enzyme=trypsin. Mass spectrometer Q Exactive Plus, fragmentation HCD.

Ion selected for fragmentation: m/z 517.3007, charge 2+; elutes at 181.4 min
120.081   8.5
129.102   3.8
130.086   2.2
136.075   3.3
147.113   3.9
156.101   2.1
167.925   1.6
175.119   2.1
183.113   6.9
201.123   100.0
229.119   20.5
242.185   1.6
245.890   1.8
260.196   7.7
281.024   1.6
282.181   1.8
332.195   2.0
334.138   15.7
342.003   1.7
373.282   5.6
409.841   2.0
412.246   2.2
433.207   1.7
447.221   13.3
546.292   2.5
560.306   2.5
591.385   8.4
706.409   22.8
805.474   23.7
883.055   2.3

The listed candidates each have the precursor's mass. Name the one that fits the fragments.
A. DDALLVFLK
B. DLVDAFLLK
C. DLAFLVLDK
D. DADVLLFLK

Candidate B, DLVDAFLLK. Matched b and y ions stand at 2 for A, 7 for B, 5 for C and 2 for D.

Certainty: near certain, 99%
Annotated peaks: 147.113 -> y1, 260.196 -> y2, 373.282 -> y3, 591.385 -> y5, 706.409 -> y6, 805.474 -> y7, 229.119 -> b2, 129.102 -> y1-H2O, 130.086 -> y1-NH3, 242.185 -> y2-H2O, 201.123 -> a2, 332.195 -> int AFL, 334.138 -> int DAF, 433.207 -> int VDAF, 447.221 -> int DAFL, 120.081 -> imm. F